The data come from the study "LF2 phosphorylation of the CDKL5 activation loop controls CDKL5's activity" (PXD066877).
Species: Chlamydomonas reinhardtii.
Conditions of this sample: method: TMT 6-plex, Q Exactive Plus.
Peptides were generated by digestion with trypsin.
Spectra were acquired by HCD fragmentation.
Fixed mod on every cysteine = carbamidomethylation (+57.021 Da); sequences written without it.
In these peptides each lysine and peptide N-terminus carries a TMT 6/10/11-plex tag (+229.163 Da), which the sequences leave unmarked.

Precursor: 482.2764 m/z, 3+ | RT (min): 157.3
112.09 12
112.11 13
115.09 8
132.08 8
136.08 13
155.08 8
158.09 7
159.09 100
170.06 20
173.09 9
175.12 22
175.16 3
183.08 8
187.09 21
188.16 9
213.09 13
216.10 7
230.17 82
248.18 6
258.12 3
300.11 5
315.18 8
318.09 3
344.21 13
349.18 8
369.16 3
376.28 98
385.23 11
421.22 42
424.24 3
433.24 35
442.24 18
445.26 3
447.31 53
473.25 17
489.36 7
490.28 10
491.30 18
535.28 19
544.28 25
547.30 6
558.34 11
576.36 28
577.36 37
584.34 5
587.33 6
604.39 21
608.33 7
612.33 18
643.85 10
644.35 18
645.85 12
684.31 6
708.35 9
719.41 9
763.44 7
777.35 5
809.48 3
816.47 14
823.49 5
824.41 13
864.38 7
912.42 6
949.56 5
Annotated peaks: Imm-R-NH3 = 112.09 | intact tag = 230.17 | b3^2+ = 315.18 | b1 = 344.21 | y1 = 376.28 | b5^2+ = 421.22 | a2 = 445.26 | b2 = 473.25 | y2 = 491.30 | b7^2+ = 535.28 | y3 = 604.39 | b3-NH3 = 612.33 | y4 = 719.41 | y5 = 816.47 | b5-NH3 = 824.41
Proposed sequence: NERPDLDK
Confidence: 99%
Elemental formula: C56[13C]8H107N15[15N]2O20; Precursor error: -0.9 ppm; Bond coverage: 7 of 7; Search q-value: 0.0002; Protein match: Dynein-1-beta heavy chain, flagellar inner arm I1 complex (DHC10, Q9MBF8); Taxon: Chlamydomonas reinhardtii; Measured neutral mass: 1443.807 Da; Residues the ladder does not order: none